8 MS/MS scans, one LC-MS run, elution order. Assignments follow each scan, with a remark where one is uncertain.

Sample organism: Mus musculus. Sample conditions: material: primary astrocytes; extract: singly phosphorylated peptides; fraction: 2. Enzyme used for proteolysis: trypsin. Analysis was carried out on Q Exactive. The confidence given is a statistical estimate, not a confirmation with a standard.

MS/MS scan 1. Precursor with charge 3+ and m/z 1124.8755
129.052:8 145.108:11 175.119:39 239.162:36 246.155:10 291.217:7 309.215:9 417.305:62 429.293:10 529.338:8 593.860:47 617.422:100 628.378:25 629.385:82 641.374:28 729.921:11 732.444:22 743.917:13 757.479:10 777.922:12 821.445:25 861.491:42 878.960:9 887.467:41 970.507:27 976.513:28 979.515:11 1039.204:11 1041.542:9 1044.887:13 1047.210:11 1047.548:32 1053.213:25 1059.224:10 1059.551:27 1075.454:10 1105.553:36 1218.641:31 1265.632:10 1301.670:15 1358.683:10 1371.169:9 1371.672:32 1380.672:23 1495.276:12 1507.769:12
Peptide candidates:
- (+144.10)-K(+144.10)PDGVK(+144.10)ES(+79.97)TESSNTT(+79.97)IEDEDVK(+144.10)AR isolated at M+1 (prob. 25%)
- (+144.10)-K(+144.10)PDGVK(+144.10)ES(+79.97)TESS(+79.97)NTTIEDEDVK(+144.10)AR isolated at M+1 (prob. 10%)
- (+144.10)-K(+144.10)PDGVK(+144.10)ES(+79.97)TES(+79.97)SNTTIEDEDVK(+144.10)AR isolated at M+1 (prob. 10%)
- (+144.10)-K(+144.10)PDGVK(+144.10)ESTESS(+79.97)NTT(+79.97)IEDEDVK(+144.10)AR isolated at M+1 (prob. 10%)
These differ only in where the modification sits.
Peak assignments (top candidate):
- 617.422: y(4)+
- 629.385: b(3)+
- 417.305: b(1)+
- 593.860: b(7)++
- 861.491: y(6)+
- 887.467: b(13)-H3PO4++
- 175.119: y(1)+
- 1105.553: y(8)+
- 1218.641: y(9)+
- 641.374: internal PDGVK(+144.10)
- 976.513: y(7)+
- 628.378: b(8)-H3PO4++
- 732.444: y(5)+
- 1301.670: y(10)-H3PO4+
- 145.108: whole tag
- 429.293: internal GVK(+144.10)
- 246.155: y(2)+
- 309.215: y(4)++
- 529.338: b(6)++

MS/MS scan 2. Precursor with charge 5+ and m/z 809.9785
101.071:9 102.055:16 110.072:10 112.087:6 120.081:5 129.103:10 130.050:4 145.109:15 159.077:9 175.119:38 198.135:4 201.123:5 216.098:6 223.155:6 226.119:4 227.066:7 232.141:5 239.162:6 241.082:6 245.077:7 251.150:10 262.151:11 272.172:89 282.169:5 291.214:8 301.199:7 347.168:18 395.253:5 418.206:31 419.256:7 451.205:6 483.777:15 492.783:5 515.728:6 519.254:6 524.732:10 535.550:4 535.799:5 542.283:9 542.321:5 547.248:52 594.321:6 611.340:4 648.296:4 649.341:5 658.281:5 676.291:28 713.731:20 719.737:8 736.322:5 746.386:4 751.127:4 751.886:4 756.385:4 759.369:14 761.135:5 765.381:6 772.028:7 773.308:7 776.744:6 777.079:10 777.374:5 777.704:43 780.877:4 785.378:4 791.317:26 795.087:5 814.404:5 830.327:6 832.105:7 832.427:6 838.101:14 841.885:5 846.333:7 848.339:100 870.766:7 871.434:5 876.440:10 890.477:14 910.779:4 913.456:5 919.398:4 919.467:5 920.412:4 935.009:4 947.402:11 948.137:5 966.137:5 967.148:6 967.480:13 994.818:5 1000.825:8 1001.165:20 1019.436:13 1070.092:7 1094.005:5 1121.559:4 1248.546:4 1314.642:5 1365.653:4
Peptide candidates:
- (+144.10)-SDAEEDGVTGSQDEEDSK(+144.10)PK(+144.10)AEEDEILNRS(+79.97)PR isolated at M+1 (prob. 95%)
Peak assignments:
- 848.339: b(7)+
- 272.172: y(2)+
- 547.248: b(4)+
- 175.119: y(1)+
- 418.206: b(3)+
- 676.291: b(5)+
- 791.317: b(6)+
- 347.168: b(2)+
- 102.055: imm(E)
- 483.777: y(8)-H3PO4++
- 145.109: whole tag
- 890.477: y(14)-H3PO4++
- 947.402: b(8)+
- 159.077: internal TG
- 101.071: imm(Q)
- 245.077: internal ED
- 773.308: b(6)-H2O+
- 227.066: internal ED-H2O
- 870.766: y(19)+++
- 419.256: y(7)-H3PO4++
- 1070.092: y(16)-H3PO4++
- 112.087: imm(R-NH3)
- 216.098: internal SQ
- 519.254: a(4)+
- 830.327: b(7)-H2O+
- 658.281: b(5)-H2O+
- 814.404: internal PK(+144.10)AEED
- 232.141: b(1)+
- 201.123: internal VT
- 611.340: y(5)-H3PO4+
- 746.386: y(16)+++
- 648.296: a(5)+

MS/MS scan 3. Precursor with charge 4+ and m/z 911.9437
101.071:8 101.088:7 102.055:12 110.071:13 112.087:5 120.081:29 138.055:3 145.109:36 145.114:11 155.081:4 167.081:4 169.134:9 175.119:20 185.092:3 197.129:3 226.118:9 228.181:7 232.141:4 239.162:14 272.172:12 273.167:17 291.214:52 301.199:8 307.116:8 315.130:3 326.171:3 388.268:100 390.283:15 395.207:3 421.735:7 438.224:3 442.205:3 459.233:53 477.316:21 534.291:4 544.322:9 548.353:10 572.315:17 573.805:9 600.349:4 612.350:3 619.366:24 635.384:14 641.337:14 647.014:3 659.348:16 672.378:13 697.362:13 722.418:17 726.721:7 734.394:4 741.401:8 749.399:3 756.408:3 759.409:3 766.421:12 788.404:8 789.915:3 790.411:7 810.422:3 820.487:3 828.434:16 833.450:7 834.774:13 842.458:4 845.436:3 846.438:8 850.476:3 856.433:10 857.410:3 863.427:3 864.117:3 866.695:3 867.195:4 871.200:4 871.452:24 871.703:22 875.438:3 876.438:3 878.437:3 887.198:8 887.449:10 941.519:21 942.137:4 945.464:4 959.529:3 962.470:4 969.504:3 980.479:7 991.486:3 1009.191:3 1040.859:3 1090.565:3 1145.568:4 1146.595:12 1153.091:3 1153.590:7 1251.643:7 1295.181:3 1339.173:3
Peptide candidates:
- (+144.10)-QADLSFSSPVEM(+15.99)K(+144.10)NEK(+144.10)S(+79.97)EEEQSSASVK(+144.10) isolated at M+1 (prob. 85%)
- (+144.10)-QADLSFS(+79.97)SPVEM(+15.99)K(+144.10)NEK(+144.10)SEEEQSSASVK(+144.10) isolated at M+1 (prob. 5%)
- (+144.10)-QADLSFSS(+79.97)PVEM(+15.99)K(+144.10)NEK(+144.10)SEEEQSSASVK(+144.10) isolated at M+1 (prob. 5%)
These differ only in where the modification sits.
Peak assignments (top candidate):
- 459.233: b(3)+
- 291.214: y(1)+
- 145.109: whole tag
- 120.081: imm(F)
- 477.316: y(3)+
- 273.167: b(1)+
- 572.315: b(4)+
- 722.418: y(6)+
- 659.348: b(5)+
- 390.283: y(2)+
- 641.337: b(5)-H2O+
- 239.162: y(3)++
- 635.384: y(5)+
- 102.055: imm(E)
- 887.449: p-H3PO4++++ isotope
- 548.353: y(4)+
- 544.322: a(4)+
- 788.404: b(6)-H2O+
- 101.071: imm(Q)
- 887.198: p-H3PO4++++
- 980.479: b(8)+
- 833.450: y(7)-NH3+
- 790.411: y(12)-H3PO4++ isotope
- 962.470: b(8)-H2O+
- 850.476: y(7)+
- 442.205: b(3)-NH3+
- 789.915: y(12)-H3PO4++
- 876.438: b(7)-H2O+ isotope
- 326.171: internal PVE
- 875.438: b(7)-H2O+

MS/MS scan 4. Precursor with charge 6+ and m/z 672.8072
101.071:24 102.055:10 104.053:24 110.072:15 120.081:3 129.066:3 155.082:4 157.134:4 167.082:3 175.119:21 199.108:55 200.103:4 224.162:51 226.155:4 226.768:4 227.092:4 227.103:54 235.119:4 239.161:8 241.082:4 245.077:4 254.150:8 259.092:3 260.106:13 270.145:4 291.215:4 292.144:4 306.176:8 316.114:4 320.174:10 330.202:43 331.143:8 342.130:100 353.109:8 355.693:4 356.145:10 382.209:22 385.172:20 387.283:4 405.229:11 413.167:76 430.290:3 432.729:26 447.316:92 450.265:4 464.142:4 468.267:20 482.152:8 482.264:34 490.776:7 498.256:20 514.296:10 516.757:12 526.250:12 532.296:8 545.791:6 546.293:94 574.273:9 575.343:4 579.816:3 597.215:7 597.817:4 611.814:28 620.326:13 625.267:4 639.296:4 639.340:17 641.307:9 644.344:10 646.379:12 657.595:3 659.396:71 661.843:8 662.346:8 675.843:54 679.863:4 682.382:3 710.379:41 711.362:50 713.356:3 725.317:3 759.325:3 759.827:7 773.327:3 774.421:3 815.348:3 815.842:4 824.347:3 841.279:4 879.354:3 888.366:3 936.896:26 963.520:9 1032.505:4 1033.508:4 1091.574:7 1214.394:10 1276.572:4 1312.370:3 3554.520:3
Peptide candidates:
- (+144.10)-M(+15.99)LPHAPGVQMQAIPEDAIPEES(+79.97)GDEDEEDPDK(+144.10)R isolated at M+2 (prob. 99%)
Peak assignments:
- 342.130: internal PED
- 546.293: b(9)++
- 447.316: y(2)+
- 413.167: internal PEDA
- 659.396: y(4)+
- 199.108: internal PE-CO
- 675.843: b(11)++
- 227.103: internal PE
- 224.162: y(2)++
- 711.362: b(12)++
- 330.202: y(4)++
- 710.379: b(5)+
- 482.264: b(8)++
- 611.814: b(10)++
- 936.896: y(15)-H3PO4++
- 432.729: b(7)++
- 104.053: imm(M)
- 101.071: imm(Q)
- 382.209: internal PGVQ
- 175.119: y(1)+
- 639.340: b(4)+
- 110.072: imm(H)
- 260.106: internal QM
- 646.379: b(5)-CH4SO+
- 516.757: y(7)++
- 526.250: internal PEDAI
- 405.229: b(2)+
- 356.145: internal PEE
- 102.055: imm(E)
- 320.174: b(4)++
- 641.307: internal PGVQMQ
- 963.520: b(8)+
- 574.273: y(8)++
- 254.150: internal PGV
- 331.143: internal MQA
- 759.827: y(12)-H3PO4++ isotope
- 1091.574: b(9)+
- 316.114: internal EDA
- 355.693: b(5)++
- 1032.505: y(7)+
- 1033.508: y(7)+ isotope
- 155.082: internal PG
- 200.103: internal QA
- 235.119: internal PH
- 241.082: internal EE-H2O
- 1276.572: y(9)+
- 292.144: b(1)+
- 575.343: b(4)-CH4SO+
- 245.077: internal ED
- 682.382: a(5)+
- 774.421: y(5)+
- 657.595: y(15)+++
- 888.366: y(14)-H3PO4++
- 759.325: y(12)-H3PO4++
- 430.290: y(2)-NH3+
- 259.092: internal EE

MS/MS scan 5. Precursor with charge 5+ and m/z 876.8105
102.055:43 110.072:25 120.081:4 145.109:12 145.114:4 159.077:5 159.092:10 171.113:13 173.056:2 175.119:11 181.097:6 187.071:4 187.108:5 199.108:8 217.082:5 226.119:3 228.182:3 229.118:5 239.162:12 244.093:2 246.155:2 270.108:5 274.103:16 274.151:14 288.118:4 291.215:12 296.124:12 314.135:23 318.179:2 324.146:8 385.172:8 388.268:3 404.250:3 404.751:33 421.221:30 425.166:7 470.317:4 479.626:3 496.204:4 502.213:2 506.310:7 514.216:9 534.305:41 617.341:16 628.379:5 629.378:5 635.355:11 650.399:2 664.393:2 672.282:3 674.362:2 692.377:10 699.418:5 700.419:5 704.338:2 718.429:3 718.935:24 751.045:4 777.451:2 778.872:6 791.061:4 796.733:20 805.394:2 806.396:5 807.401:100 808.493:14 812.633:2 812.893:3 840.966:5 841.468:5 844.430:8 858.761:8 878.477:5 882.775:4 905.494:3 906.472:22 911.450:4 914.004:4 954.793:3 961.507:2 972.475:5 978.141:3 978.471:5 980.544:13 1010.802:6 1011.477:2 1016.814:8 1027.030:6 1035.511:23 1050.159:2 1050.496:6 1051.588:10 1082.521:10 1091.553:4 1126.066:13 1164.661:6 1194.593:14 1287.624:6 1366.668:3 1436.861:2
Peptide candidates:
- (+144.10)-EFITGDVEPTDAESAWHS(+79.97)ENEEEDK(+144.10)LAGDMK(+144.10)NK(+144.10) isolated at M+2 (prob. 95%)
Peak assignments:
- 807.401: b(6)+
- 102.055: imm(E)
- 534.305: b(3)+
- 404.751: y(4)++
- 421.221: b(2)+
- 110.072: imm(H)
- 718.935: y(9)++
- 1035.511: b(8)+
- 314.135: internal PTD
- 906.472: b(7)+
- 274.103: internal TGD
- 617.341: b(4)-H2O+
- 1194.593: y(17)-H3PO4++
- 274.151: b(1)+
- 808.493: y(4)+
- 171.113: internal PT-CO
- 1126.066: y(16)-H3PO4++
- 980.544: y(6)+
- 296.124: internal PTD-H2O
- 291.215: y(1)+
- 145.109: whole tag
- 635.355: b(4)+
- 159.092: imm(W)
- 692.377: b(5)+
- 1051.588: y(7)+
- 514.216: internal PTDAE
- 385.172: internal PTDA
- 324.146: internal WH
- 199.108: internal PT
- 506.310: a(3)+
- 1010.802: y(22)+++
- 181.097: internal PT-H2O
- 1287.624: y(18)-H3PO4++
- 1164.661: y(8)+
- 1027.030: y(14)++
- 270.108: internal TDA-H2O
- 841.468: y(11)++ isotope
- 159.077: internal TG
- 217.082: internal TD
- 840.966: y(11)++
- 878.477: a(7)+
- 229.118: internal VE
- 120.081: imm(F)
- 187.071: internal DA
- 1091.553: y(15)++
- 288.118: internal TDA
- 905.494: y(12)++
- 1366.668: y(20)-H3PO4++
- 479.626: y(9)+++
- 244.093: internal EN
- 246.155: a(1)+
- 961.507: y(13)-NH3++
- 173.056: internal GD
- 674.362: b(5)-H2O+
- 1436.861: y(9)+

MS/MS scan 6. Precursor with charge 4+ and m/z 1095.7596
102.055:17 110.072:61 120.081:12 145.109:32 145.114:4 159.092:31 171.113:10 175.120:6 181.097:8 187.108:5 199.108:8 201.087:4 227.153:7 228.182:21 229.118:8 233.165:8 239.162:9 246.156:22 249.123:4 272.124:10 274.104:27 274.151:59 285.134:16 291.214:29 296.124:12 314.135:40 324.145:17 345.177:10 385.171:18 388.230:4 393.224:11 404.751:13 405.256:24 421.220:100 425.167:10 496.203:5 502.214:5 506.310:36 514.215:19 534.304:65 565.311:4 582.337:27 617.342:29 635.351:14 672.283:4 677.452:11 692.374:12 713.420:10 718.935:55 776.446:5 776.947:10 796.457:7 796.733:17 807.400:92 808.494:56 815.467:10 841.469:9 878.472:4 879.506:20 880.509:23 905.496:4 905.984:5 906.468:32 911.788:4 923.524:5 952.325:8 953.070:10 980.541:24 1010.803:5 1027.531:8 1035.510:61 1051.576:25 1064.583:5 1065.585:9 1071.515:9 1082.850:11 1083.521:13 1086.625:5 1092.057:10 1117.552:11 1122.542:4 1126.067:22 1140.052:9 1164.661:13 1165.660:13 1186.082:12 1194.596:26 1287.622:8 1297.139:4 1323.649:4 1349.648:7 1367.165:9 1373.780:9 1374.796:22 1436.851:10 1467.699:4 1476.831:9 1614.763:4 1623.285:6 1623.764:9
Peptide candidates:
- (+144.10)-EFITGDVEPTDAESAWHS(+79.97)ENEEEDK(+144.10)LAGDMK(+144.10)NK(+144.10) isolated at M+2 (prob. 90%)
- (+144.10)-EFITGDVEPT(+79.97)DAESAWHSEN(+0.98)EEEDK(+144.10)LAGDMK(+144.10)NK(+144.10) isolated at M+1 (prob. 5%)
Peak assignments (top candidate):
- 421.220: b(2)+
- 807.400: b(6)+
- 534.304: b(3)+
- 1035.510: b(8)+
- 110.072: imm(H)
- 274.151: b(1)+
- 808.494: y(4)+
- 718.935: y(9)++
- 314.135: internal PTD
- 506.310: a(3)+
- 145.109: whole tag
- 906.468: b(7)+
- 159.092: imm(W)
- 291.214: y(1)+
- 617.342: b(4)-H2O+
- 274.104: internal TGD
- 1194.596: y(17)-H3PO4++
- 1051.576: y(7)+
- 980.541: y(6)+
- 405.256: y(2)+
- 1126.067: y(16)-H3PO4++
- 246.156: a(1)+
- 514.215: internal PTDAE
- 385.171: internal PTDA
- 102.055: imm(E)
- 324.145: internal WH
- 635.351: b(4)+
- 1165.660: y(8)+ isotope
- 404.751: y(4)++
- 1164.661: y(8)+
- 692.374: b(5)+
- 296.124: internal PTD-H2O
- 120.081: imm(F)
- 393.224: a(2)+
- 677.452: y(3)+
- 1436.851: y(9)+
- 776.947: y(10)++ isotope
- 272.124: internal GDV
- 171.113: internal PT-CO
- 199.108: internal PT
- 181.097: internal PT-H2O
- 1287.622: y(18)-H3PO4++
- 229.118: internal VE
- 1623.285: y(25)-H3PO4++
- 923.524: y(5)+
- 776.446: y(10)++
- 1010.803: y(22)+++
- 201.087: internal AE
- 388.230: y(2)-NH3+
- 905.496: y(12)++
- 878.472: a(7)+

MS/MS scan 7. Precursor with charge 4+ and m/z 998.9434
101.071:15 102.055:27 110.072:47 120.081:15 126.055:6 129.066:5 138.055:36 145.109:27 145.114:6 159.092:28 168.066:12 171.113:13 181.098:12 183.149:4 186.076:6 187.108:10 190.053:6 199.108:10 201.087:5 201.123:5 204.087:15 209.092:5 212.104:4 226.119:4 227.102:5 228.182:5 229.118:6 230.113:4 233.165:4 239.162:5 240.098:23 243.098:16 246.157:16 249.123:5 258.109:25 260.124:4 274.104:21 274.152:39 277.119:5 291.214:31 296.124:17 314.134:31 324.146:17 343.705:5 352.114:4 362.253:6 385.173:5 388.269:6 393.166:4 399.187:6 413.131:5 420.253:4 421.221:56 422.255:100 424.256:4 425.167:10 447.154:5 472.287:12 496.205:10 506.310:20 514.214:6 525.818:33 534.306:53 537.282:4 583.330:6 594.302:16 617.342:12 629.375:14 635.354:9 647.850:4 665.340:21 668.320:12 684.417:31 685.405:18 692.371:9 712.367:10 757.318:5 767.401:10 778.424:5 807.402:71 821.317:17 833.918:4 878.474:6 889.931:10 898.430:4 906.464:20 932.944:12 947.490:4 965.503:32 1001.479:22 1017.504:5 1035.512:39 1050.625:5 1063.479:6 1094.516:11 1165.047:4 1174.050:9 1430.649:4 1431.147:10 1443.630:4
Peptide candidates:
- (+144.10)-EFITGDVEPTDAESAWHS(+79.97)ENEEEDK(+144.10)LAGDMK(+144.10) isolated at M+1 (prob. 95%)
Peak assignments:
- 422.255: y(2)+
- 807.402: b(6)+
- 421.221: b(2)+
- 534.306: b(3)+
- 110.072: imm(H)
- 1035.512: b(8)+
- 274.152: b(1)+
- 525.818: y(7)++
- 314.134: internal PTD
- 291.214: y(1)+
- 159.092: imm(W)
- 102.055: imm(E)
- 145.109: whole tag
- 1001.479: y(15)-H3PO4++
- 665.340: y(5)+
- 274.104: internal TGD
- 906.464: b(7)+
- 506.310: a(3)+
- 296.124: internal PTD-H2O
- 324.146: internal WH
- 594.302: y(4)+
- 246.157: a(1)+
- 101.071: internal AG-CO
- 120.081: imm(F)
- 171.113: internal PT-CO
- 617.342: b(4)-H2O+
- 181.098: internal PT-H2O
- 932.944: y(14)-H3PO4++
- 1094.516: y(16)-H3PO4++
- 889.931: y(13)-NH3++
- 199.108: internal PT
- 712.367: y(10)++
- 692.371: b(5)+
- 635.354: b(4)+
- 229.118: internal VE
- 878.474: a(7)+
- 514.214: internal PTDAE
- 583.330: y(8)++
- 201.123: internal VE-CO
- 778.424: y(6)+
- 1050.625: y(7)+
- 201.087: internal AE
- 129.066: internal AG
- 385.173: internal PTDA
- 1017.504: b(8)-H2O+
- 209.092: internal EP-H2O
- 227.102: internal EP
- 898.430: y(13)++
- 537.282: y(3)+
- 647.850: y(9)++
- 833.918: y(12)++

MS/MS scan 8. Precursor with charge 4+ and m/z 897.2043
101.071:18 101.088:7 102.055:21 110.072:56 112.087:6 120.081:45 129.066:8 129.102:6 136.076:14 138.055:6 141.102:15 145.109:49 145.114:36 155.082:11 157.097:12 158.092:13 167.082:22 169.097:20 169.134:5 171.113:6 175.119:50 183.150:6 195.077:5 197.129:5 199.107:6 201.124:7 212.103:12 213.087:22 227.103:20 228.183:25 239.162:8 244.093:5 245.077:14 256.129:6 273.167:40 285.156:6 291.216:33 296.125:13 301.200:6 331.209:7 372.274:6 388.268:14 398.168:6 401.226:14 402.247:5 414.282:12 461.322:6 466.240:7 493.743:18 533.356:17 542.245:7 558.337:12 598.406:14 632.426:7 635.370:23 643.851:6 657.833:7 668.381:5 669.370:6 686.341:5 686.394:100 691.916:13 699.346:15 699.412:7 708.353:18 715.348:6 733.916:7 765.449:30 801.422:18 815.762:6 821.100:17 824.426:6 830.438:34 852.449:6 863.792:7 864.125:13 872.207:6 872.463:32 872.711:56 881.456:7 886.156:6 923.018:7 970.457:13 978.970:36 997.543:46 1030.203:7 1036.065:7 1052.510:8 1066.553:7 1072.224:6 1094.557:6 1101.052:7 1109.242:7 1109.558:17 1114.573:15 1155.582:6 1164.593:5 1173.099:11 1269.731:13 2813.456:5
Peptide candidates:
- (+144.10)-QQS(+79.97)TGSDRLSQTPESLDFLK(+144.10)VPDQGVAGVR isolated at M+2 (prob. 65%)
- (+144.10)-QQST(+79.97)GSDRLSQTPESLDFLK(+144.10)VPDQGVAGVR isolated at M+2 (prob. 20%)
- (+144.10)-QQSTGS(+79.97)DRLSQTPESLDFLK(+144.10)VPDQGVAGVR isolated at M+2 (prob. 15%)
These differ only in where the modification sits.
Peak assignments (top candidate):
- 686.394: y(7)+
- 872.711: p-H3PO4++++ 2nd isotope
- 175.119: y(1)+
- 145.109: whole tag
- 997.543: y(10)+
- 120.081: imm(F)
- 273.167: b(1)+
- 978.970: b(17)-H3PO4++
- 872.463: p-H3PO4++++ isotope
- 765.449: y(13)++
- 635.370: y(11)++
- 102.055: imm(E)
- 493.743: b(8)-H3PO4++
- 708.353: b(12)-H3PO4++
- 101.071: imm(Q)
- 801.422: y(8)+
- 533.356: internal FLK(+144.10)
- 401.226: b(2)+
- 970.457: b(16)++
- 691.916: y(12)++
- 1269.731: y(11)+
- 158.092: y(1)-NH3+
- 558.337: y(6)+
- 1052.510: b(18)-H3PO4++
- 1036.065: y(18)++
- 331.209: y(3)+
- 923.018: y(16)++
- 881.456: y(9)-NH3+
- 542.245: internal PESLD
- 632.426: internal FLK(+144.10)V
- 657.833: b(11)-H3PO4++
- 669.370: y(7)-NH3+
- 886.156: y(23)+++
- 715.348: b(6)-H3PO4+
- 398.168: internal PDQG
- 112.087: imm(R-NH3)
- 285.156: internal QGV
- 872.207: p-H3PO4++++
- 402.247: y(4)+